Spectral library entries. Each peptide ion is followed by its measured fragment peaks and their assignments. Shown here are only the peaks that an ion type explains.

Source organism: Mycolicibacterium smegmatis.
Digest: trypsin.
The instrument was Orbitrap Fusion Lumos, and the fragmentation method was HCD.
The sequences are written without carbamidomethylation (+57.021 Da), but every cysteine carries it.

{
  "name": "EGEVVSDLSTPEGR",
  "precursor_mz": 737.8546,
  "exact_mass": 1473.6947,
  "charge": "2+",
  "productMz": [169.06,175.12,187.07,201.12,229.12,232.14,286.14,298.10,316.11,387.19,397.17,415.18,458.23,496.24,514.25,559.28,601.28,646.31,759.40,874.42,961.45,1060.52,1159.59],
  "abundance": [8.4,6.9,4.9,6.9,10.4,14.6,7.5,26.1,37.1,18.0,30.4,30.1,41.4,9.5,7.0,20.8,7.2,49.9,34.9,28.7,100.0,62.4,10.8],
  "annotation": ["b(2)-H2O+","y(1)+","b(2)+","LS internal","EV internal","y(2)+","GEV internal","b(3)-H2O+","b(3)+","a(4)+","b(4)-H2O+","b(4)+","y(4)+","b(5)-H2O+","b(5)+","y(5)+","b(6)+","y(6)+","y(7)+","y(8)+","y(9)+","y(10)+","y(11)+"]
}
Confidence: 99%

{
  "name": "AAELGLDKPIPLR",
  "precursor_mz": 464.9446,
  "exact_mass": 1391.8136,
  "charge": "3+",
  "productMz": [143.08,175.12,244.13,362.25,368.23,385.25,399.22,504.81,561.35,595.39,616.87,625.87,661.39,661.89,723.48,838.51],
  "abundance": [37.9,20.1,21.9,7.6,8.2,35.8,7.9,38.2,31.7,100.0,26.0,24.5,20.1,27.9,24.5,16.7],
  "annotation": ["b(2)+","y(1)+","a(3)+","y(6)++","y(3)-NH3+","y(3)+","LGLD internal","y(9)++","y(10)++","y(5)+","y(11)-H2O++","y(11)++","y(12)++","y(12)++ 13C","y(6)+","y(7)+"]
}
Confidence: 99%